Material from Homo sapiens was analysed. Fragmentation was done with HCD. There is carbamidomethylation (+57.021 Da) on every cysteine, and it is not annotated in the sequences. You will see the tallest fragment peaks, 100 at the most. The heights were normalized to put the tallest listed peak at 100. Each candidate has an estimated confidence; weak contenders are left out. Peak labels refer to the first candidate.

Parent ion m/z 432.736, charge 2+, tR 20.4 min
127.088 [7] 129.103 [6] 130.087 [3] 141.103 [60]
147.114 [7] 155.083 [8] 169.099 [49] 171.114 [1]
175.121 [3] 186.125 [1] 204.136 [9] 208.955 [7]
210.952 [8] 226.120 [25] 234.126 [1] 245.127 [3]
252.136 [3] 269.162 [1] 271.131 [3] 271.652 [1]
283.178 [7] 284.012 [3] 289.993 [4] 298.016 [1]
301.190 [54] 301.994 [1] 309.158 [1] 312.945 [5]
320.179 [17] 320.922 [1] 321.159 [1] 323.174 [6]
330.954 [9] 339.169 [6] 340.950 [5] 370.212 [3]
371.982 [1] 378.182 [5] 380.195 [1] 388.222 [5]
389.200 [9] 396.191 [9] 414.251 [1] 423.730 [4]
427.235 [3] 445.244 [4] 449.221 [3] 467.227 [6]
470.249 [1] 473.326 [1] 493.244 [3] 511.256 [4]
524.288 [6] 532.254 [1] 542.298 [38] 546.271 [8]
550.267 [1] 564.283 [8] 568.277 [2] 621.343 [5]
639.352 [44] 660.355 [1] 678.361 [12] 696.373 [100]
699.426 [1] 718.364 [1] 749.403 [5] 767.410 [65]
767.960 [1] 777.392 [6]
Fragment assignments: y1+ at 147.114; y2+ at 204.136; y3+ at 301.190; y4+ at 388.222; y5+ at 445.244; y6+ at 542.298; y6++ at 271.652; y7+ at 639.352; y7++ at 320.179; y8+ at 696.373; y9+ at 767.410; b2+ at 169.099; b3+ at 226.120; b4+ at 323.174; b7+ at 564.283; b9+ at 718.364; y1-H2O+ at 129.103; y1-NH3+ at 130.087; y2-H2O+ at 186.125; y3-H2O+ at 283.178; y4-H2O+ at 370.212; y5-H2O+ at 427.235; y6-H2O+ at 524.288; y7-H2O+ at 621.343; y8-H2O+ at 678.361; y9-H2O+ at 749.403; b7-H2O+ at 546.271; a2+ at 141.103; prec-H2O++ at 423.730; int GP-CO at 127.088; int GP at 155.083; int GPP at 252.136; int GPPG at 309.158; int PPGS at 339.169; int PGSPG at 396.191; int PPGSPG at 493.244
Proposed peptide: PAGPPGSPGK [almost certain]
Elemental formula: C38H61N11O12; Intensity explained: 85%; Taxon: Homo sapiens; Precursor neutral mass: 863.457 Da